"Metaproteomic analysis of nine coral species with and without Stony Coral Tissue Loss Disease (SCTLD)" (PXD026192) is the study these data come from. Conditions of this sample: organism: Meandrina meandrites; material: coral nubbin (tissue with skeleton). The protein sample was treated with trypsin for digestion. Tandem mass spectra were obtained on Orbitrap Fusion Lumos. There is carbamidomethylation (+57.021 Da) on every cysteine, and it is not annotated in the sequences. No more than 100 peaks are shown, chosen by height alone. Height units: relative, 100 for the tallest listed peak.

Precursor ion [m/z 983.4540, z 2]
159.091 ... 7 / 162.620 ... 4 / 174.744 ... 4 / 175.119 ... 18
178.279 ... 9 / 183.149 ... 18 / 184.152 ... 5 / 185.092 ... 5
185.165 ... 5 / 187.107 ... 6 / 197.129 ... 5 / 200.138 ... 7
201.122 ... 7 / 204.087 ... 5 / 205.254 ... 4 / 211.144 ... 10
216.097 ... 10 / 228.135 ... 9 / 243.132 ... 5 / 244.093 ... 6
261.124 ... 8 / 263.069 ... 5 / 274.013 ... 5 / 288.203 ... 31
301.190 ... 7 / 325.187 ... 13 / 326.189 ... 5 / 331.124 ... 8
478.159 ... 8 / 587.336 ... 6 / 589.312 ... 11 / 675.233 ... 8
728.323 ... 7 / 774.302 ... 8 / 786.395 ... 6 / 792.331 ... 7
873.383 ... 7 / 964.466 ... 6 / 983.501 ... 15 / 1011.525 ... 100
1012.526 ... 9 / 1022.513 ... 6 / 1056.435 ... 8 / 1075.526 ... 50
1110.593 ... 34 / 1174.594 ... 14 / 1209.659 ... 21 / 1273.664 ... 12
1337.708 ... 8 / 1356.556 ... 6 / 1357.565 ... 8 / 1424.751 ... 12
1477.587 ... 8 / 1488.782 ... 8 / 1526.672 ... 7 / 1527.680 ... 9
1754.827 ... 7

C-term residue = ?
Arginine, i.e. R.

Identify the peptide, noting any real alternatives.
SGADM[Oxidation]SQVVPM[Oxidation]LEWDLR
Reliability: 99%

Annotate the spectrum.
imm W (159.091), y1 (175.119), b3 (216.097), internal GAD (244.093), y2 (288.203), b4 (331.124), b5 (478.159), y4 (589.312), b7-H2O (675.233), b8-CH4SO (728.323), b8-H2O (774.302), b9-H2O (873.383), y8-CH4SO (1011.525), y8-CH4SO iso1 (1012.526), y8 (1075.526), y9-CH4SO (1110.593), y9 (1174.594), y10-CH4SO (1209.659), y10 (1273.664), y12-CH4SO (1424.751)

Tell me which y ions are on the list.
y1, y2, y4, y8, y9 and y10.